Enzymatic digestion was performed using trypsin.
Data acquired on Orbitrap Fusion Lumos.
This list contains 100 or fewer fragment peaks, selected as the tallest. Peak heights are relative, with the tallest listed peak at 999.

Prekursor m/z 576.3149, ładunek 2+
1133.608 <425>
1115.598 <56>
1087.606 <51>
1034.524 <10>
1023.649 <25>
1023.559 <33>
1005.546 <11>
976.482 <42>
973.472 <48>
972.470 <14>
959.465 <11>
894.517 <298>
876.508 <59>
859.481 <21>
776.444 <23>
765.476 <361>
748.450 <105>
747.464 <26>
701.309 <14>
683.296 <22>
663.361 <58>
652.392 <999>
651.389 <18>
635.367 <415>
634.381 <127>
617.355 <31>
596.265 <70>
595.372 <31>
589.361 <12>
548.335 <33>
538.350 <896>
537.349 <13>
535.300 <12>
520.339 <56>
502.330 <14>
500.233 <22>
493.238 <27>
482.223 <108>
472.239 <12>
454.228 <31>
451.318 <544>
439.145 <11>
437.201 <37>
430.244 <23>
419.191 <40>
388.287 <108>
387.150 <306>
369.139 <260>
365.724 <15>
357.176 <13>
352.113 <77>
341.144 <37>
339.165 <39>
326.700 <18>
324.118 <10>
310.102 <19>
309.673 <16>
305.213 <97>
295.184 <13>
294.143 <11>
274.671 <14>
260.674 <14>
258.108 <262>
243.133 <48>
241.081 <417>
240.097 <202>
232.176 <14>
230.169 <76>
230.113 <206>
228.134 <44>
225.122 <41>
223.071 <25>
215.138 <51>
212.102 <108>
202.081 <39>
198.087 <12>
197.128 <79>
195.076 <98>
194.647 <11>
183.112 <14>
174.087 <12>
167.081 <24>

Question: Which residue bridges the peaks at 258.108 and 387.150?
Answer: Between the peaks lies a gap of 129.042, matching glutamate (E), for which the residue mass is 129.043.

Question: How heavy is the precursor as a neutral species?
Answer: Multiplying (m/z − 1.00728) by 2 gives a neutral mass of 1150.615 Da.

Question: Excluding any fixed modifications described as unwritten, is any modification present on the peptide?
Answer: Yes, a TMTpro tag on K7.

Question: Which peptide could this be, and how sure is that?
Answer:
- QEELNSK[+304.2071], very strong

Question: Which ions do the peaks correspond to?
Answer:
m/z 451.318: y1+
m/z 538.350: y2+
m/z 652.392: y3+
m/z 765.476: y4+
m/z 894.517: y5+
m/z 1023.559: y6+
m/z 258.108: b2+
m/z 387.150: b3+
m/z 500.233: b4+
m/z 701.309: b6+
m/z 520.339: y2-H2O+
m/z 634.381: y3-H2O+
m/z 635.367: y3-NH3+
m/z 747.464: y4-H2O+
m/z 748.450: y4-NH3+
m/z 876.508: y5-H2O+
m/z 1005.546: y6-H2O+
m/z 240.097: b2-H2O+
m/z 241.081: b2-NH3+
m/z 369.139: b3-H2O+
m/z 482.223: b4-H2O+
m/z 596.265: b5-H2O+
m/z 683.296: b6-H2O+
m/z 230.113: a2+
m/z 472.239: a4+
m/z 174.087: internal NS-CO
m/z 202.081: internal NS
m/z 215.138: internal EL-CO
m/z 225.122: internal EL-H2O
m/z 228.134: internal LN
m/z 243.133: internal EL
m/z 339.165: internal ELN-H2O
m/z 357.176: internal ELN
m/z 305.213: cleaved tag

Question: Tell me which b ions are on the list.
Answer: b2, b3, b4 and b6.